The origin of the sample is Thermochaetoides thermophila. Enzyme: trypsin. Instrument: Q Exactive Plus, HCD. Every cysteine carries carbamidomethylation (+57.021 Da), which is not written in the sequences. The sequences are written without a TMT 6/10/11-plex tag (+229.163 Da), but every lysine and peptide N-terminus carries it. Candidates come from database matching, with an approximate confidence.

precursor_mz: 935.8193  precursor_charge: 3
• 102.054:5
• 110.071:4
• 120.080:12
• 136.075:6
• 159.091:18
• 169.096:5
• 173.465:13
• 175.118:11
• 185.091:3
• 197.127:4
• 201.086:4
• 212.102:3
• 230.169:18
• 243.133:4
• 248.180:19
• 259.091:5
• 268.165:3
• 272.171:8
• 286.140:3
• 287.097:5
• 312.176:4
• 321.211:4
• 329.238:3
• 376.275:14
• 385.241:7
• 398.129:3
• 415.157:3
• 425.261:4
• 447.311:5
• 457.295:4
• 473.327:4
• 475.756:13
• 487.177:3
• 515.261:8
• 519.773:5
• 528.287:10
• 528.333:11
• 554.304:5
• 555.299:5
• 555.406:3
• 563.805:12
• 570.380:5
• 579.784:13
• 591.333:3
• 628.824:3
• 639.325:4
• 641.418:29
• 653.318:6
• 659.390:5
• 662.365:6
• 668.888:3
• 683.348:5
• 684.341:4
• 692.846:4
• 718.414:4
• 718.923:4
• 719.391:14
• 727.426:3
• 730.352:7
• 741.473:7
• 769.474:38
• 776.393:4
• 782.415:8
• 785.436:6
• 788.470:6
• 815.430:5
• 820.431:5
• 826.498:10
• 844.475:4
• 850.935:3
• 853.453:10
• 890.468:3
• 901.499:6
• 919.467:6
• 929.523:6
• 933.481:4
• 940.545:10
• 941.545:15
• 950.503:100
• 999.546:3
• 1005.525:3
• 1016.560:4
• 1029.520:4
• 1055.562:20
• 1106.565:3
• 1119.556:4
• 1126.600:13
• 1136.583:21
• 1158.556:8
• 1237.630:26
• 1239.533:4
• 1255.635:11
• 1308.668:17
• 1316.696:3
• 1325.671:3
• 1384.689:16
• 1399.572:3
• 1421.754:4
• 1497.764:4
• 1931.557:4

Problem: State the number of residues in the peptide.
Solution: 23 residues.

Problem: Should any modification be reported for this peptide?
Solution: Negative.

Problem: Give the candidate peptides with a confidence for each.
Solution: LNALQGNDAEELATWPAVEELHR (very high, 99%)

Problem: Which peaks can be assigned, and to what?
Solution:
  175.118 y1
  312.176 y2
  425.261 y3
  554.304 y4
  683.348 y5
  782.415 y6
  853.453 y7
  950.503 y8
  475.756 y8++
  1136.583 y9
  1237.630 y10
  1308.668 y11
  1421.754 y12
  457.295 b2
  528.333 b3
  641.418 b4
  769.474 b5
  826.498 b6
  940.545 b7
  1055.562 b8
  1126.600 b9
  1255.635 b10
  1384.689 b11
  1497.764 b12
  933.481 y8-NH3
  1119.556 y9-NH3
  169.096 internal PA
  201.086 internal AE
  243.133 internal EL
  259.091 internal EE
  268.165 internal PAV
  287.097 internal GND
  415.157 internal QGND
  102.054 imm E
  110.071 imm H
  159.091 imm W
  230.169 whole tag

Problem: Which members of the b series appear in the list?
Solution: b2, b3, b4, b5, b6, b7, b8, b9, b10, b11 and b12.

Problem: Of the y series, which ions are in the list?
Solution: y1, y2, y3, y4, y5, y6, y7, y8, y9, y10, y11 and y12.